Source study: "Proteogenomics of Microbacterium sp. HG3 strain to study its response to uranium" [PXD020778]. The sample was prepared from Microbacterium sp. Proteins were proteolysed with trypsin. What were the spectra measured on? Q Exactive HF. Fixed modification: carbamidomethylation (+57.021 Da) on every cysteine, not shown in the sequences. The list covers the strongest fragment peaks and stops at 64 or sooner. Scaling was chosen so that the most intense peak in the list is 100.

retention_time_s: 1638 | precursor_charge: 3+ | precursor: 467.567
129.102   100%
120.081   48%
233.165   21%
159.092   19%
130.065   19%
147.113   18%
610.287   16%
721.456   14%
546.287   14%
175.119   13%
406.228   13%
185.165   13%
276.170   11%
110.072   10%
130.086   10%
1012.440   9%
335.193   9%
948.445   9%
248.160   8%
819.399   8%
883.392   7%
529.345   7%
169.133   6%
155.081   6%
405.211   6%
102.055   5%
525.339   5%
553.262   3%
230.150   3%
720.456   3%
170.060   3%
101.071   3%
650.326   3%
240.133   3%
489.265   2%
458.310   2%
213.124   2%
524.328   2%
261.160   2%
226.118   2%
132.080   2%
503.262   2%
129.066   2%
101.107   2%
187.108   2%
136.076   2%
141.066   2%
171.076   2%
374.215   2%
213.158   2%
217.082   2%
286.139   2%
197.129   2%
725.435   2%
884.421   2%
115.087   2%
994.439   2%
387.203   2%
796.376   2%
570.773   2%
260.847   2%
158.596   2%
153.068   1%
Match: LFKESWGM(+15.99)ASTK
Reliability: 99%
Next best: none
Chemical formula: C63H97N15O19S
Monoisotopic mass: 1399.6806 Da
Matched intensity: 67%
Backbone bonds with an ion: 10 of 11
Measured neutral mass: 1399.679 Da
Order taken from the database: L1-F2
Assignments: {"101.107": "imm K", "102.055": "imm E", "120.081": "imm F", "129.102": "y1-H2O", "130.086": "y1-NH3", "147.113": "y1", "159.092": "y3-H2O²⁺", "230.150": "y2-H2O", "233.165": "a2", "248.160": "y2", "261.160": "b2", "335.193": "y3", "387.203": "b6-H2O²⁺", "405.211": "FKE internal", "406.228": "y4", "489.265": "y5-CH4SO", "546.287": "y6-CH4SO", "553.262": "y5", "570.773": "y10²⁺", "610.287": "y6", "796.376": "y7", "819.399": "y8-CH4SO", "883.392": "y8", "948.445": "y9-CH4SO", "994.439": "y9-H2O", "1012.440": "y9"}